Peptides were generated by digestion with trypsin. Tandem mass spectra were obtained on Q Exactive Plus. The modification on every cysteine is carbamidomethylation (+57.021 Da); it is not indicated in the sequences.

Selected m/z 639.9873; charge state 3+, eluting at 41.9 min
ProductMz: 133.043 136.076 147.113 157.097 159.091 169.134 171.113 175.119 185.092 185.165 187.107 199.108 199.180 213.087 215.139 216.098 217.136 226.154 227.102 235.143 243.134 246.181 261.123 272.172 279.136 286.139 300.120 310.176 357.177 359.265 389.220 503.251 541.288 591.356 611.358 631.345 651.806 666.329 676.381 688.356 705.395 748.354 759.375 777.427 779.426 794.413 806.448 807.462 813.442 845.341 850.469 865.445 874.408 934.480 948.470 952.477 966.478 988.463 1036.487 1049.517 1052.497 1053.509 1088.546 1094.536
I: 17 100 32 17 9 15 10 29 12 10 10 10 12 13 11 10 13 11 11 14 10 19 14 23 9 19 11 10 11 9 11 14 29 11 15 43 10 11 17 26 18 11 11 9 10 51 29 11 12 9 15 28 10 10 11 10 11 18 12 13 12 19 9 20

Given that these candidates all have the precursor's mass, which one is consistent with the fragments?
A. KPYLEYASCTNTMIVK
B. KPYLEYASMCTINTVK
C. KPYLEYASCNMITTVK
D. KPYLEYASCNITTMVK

A, KPYLEYASCTNTMIVK.

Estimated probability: 99%
Fragment annotation:
* 133.043 = imm C(cam)
* 136.076 = imm Y
* 147.113 = y1
* 215.139 = LE-28 internal
* 216.098 = TN internal
* 226.154 = b2
* 243.134 = LE internal
* 246.181 = y2
* 261.123 = PY internal
* 359.265 = y3
* 389.220 = b3
* 503.251 = PYLE internal
* 591.356 = y5
* 631.345 = b5
* 705.395 = y6
* 794.413 = b6
* 806.448 = y7
* 865.445 = b7
* 948.470 = y8-18
* 952.477 = b8
* 966.478 = y8
* 1036.487 = y9-17
* 1053.509 = y9